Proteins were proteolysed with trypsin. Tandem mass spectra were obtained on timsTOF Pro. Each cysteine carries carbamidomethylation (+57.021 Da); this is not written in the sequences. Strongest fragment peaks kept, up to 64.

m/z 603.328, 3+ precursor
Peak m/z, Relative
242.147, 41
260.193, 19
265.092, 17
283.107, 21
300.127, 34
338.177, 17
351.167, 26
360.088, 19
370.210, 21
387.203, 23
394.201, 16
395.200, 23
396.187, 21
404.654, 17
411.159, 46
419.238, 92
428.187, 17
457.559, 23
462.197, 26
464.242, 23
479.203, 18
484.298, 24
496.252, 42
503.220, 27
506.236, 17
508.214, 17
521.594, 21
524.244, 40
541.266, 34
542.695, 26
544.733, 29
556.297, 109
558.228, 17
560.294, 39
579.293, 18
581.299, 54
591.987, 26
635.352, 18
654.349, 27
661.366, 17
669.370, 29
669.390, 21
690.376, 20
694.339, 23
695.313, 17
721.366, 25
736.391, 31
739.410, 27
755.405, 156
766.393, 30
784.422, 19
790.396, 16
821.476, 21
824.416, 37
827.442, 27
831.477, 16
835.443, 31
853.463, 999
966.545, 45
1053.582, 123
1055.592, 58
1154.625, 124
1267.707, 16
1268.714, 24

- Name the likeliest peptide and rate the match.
  - LQGNQLTSLPSLHFPR [high, 99%]

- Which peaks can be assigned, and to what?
  242.147 is b2, 300.127 is int(QGN), 338.177 is int(SLH), 395.200 is b4-H2O, 396.187 is b4-NH3, 419.238 is y3, 428.187 is int(QGNQ), 524.244 is b5-NH3, 541.266 is b5, 556.297 is y4, 654.349 is b6, 669.390 is y5, 755.405 is b7, 824.416 is b8-H2O, 835.443 is y7-H2O, 853.463 is y7, 966.545 is y8, 1053.582 is y9, 1154.625 is y10, 1267.707 is y11, 1268.714 is y11 isotope